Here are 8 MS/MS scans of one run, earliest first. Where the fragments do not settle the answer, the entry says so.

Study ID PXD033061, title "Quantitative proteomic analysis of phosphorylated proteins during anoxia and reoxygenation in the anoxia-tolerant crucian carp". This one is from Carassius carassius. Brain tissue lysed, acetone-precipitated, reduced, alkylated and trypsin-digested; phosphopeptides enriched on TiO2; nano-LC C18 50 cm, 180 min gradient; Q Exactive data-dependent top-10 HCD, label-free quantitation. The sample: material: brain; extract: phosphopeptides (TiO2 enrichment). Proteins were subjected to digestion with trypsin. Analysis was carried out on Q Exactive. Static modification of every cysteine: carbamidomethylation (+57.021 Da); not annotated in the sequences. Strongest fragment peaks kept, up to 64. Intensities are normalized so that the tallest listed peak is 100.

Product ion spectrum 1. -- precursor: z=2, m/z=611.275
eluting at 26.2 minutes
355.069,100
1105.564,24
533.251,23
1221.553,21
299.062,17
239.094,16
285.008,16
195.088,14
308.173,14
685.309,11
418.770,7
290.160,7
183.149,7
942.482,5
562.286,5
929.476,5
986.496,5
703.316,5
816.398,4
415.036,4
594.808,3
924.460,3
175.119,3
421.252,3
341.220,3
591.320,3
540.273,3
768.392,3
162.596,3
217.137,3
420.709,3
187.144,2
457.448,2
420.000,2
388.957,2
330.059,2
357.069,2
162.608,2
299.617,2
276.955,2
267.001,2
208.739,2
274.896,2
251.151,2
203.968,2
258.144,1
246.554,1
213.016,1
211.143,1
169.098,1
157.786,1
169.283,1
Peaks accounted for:
175.119,y1
195.088,b2
290.160,b3-H2O
308.173,b3
421.252,b4
533.251,y4
562.286,precursor-H3PO4++
591.320,b6-H3PO4
703.316,y6-H3PO4
816.398,y7-H3PO4
929.476,y8-H3PO4
986.496,y9-H3PO4
1221.553,precursor
ID: HGIITS[Phospho]PCTR
How sure: medium, 80%
Other contenders: HGIIT[Phospho]SPCTR (very low, 20%)
Positional isomers that this scan does not fully resolve.
Measured neutral mass: 1220.535 Da

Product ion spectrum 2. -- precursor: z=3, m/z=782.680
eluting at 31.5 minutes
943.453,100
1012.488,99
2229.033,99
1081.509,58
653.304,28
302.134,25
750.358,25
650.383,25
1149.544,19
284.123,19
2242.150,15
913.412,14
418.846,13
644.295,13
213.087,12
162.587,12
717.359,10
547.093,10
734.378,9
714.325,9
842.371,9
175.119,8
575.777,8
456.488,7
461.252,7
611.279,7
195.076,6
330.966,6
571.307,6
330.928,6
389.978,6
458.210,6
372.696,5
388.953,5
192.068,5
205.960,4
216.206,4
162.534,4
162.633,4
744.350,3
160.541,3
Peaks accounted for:
175.119,y1
213.087,b2-H2O
284.123,b3-H2O
302.134,b3
461.252,y4
653.304,b12-H3PO4++
714.325,b6
717.359,y6
842.371,b7
913.412,b8
943.453,y8
1012.488,b9
1149.544,b10
ID: [Acetyl]-STAFHQQAVHSS[Phospho]PEQQTGQR
How sure: fairly high, 90%
Other contenders: [Acetyl]-STAFHQQAVHS[Phospho]SPEQQTGQR (very low, 10%)
Positional isomers that this scan does not fully resolve.
Elemental formula: C94H145N32O37P; Backbone bonds with an ion: 10 of 19; Measured neutral mass: 2345.018 Da

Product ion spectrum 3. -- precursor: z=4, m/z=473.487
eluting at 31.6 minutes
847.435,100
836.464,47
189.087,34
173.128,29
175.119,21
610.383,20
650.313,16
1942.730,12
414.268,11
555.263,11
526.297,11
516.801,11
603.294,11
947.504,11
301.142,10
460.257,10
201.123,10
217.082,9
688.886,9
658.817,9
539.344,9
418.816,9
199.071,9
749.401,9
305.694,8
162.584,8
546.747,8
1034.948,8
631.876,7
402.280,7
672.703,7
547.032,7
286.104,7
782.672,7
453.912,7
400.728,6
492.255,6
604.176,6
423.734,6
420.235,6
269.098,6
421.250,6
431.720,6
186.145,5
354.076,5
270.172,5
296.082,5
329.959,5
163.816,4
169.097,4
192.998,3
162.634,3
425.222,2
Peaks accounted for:
175.119,y1
189.087,a2
199.071,b2-H2O
217.082,b2
270.172,y4++
286.104,b3-H2O
305.694,y5++
402.280,y3
420.235,y10+++
453.912,y11+++
460.257,y8-H3PO4++
492.255,y12+++
516.801,y9-H3PO4++
539.344,y4
610.383,y5
688.886,y12-H3PO4++
836.464,y7
ID: DTSLDTKLT[Phospho]PEAHVKR
How sure: high, 99%
Elemental formula: C77H132N23O30P; Backbone bonds with an ion: 9 of 15; Measured neutral mass: 1889.919 Da

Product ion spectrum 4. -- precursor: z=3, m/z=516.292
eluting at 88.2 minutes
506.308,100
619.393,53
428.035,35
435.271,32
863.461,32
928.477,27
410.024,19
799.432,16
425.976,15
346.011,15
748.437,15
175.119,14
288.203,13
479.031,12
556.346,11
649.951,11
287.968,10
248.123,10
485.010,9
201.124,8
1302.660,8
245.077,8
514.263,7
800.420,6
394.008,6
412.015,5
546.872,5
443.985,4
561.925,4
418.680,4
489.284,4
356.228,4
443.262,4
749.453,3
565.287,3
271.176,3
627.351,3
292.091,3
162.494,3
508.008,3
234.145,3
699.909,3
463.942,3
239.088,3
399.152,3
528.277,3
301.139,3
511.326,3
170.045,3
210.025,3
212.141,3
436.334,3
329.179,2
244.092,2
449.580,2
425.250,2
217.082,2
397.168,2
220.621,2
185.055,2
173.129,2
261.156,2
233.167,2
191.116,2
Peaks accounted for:
173.129,internal-SL-CO
175.119,y1
201.124,internal-SL
217.082,internal-DE-CO
244.092,internal-QD
245.077,internal-DE
271.176,y2-NH3
288.203,y2
356.228,b3
425.250,b4-H2O
435.271,y3
443.262,b4
489.284,y4-NH3
506.308,y4
556.346,b5
619.393,y5
748.437,y6
799.432,b7
863.461,y7
928.477,b8
1302.660,y11-NH3
ID: KVQSLQDEIAFIR
How sure: high, 99%
Elemental formula: C69H115N19O21; Backbone bonds with an ion: 10 of 12; Measured neutral mass: 1545.854 Da

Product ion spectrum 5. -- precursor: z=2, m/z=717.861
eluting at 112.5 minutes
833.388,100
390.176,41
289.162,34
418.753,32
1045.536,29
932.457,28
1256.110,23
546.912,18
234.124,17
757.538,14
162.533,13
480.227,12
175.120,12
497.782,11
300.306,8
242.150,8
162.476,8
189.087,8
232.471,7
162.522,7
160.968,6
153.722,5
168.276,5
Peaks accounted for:
175.120,y1
234.124,a2
242.150,internal-QL
289.162,y2
390.176,b3
833.388,y7
932.457,y8
1045.536,y9
ID: NFQLVMNALDNR
How sure: fairly high, 90%
Elemental formula: C61H99N19O19S; Backbone bonds with an ion: 5 of 11; Measured neutral mass: 1433.707 Da

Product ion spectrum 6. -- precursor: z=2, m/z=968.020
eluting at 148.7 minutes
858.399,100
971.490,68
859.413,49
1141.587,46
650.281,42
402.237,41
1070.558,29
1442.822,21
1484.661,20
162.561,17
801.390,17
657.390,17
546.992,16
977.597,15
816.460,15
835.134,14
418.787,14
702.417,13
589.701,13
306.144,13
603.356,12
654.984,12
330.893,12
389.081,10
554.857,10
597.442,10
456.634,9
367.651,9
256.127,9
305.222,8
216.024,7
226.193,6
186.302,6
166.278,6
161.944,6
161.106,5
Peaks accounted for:
256.127,internal-PSA
306.144,internal-AAY
402.237,y4
801.390,y8
858.399,y9
971.490,y10
1070.558,y11
1141.587,y12
ID: YVAAYLLAVLGGNNNPSAK
How sure: fairly high, 90%
Elemental formula: C88H139N23O26; Backbone bonds with an ion: 6 of 18; Measured neutral mass: 1934.025 Da

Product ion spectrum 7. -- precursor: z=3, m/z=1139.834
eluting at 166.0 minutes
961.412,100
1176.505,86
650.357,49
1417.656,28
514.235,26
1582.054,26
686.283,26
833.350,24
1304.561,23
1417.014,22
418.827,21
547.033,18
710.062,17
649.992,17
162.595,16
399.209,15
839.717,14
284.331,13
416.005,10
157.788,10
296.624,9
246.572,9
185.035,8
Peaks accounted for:
399.209,y3
514.235,y4
686.283,y6
833.350,y7
961.412,y9
1176.505,y11
1304.561,y12
1417.656,y13
ID: GLPSNNS[Phospho]LDFLDEEFELLQSQGAFGDDSHR
How sure: low, 50%
Other contenders: GLPS[Phospho]NNSLDFLDEEFELLQSQGAFGDDSHR (low, 40%)
Positional isomers that this scan does not fully resolve.
Measured neutral mass: 3416.480 Da

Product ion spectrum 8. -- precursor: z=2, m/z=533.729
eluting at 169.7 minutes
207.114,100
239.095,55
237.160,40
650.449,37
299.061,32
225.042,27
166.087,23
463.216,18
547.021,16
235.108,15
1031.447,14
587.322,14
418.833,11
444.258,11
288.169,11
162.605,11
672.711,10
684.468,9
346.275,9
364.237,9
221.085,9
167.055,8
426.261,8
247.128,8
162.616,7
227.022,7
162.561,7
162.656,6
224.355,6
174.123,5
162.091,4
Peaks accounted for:
207.114,a2
235.108,b2
247.128,y2
463.216,y4-H3PO4
ID: SFASLFS[Phospho]VE
How sure: low, 60%
Other contenders: SFAS[Phospho]LFSVE (very low, 30%)
Positional isomers that this scan does not fully resolve.
Measured neutral mass: 1065.443 Da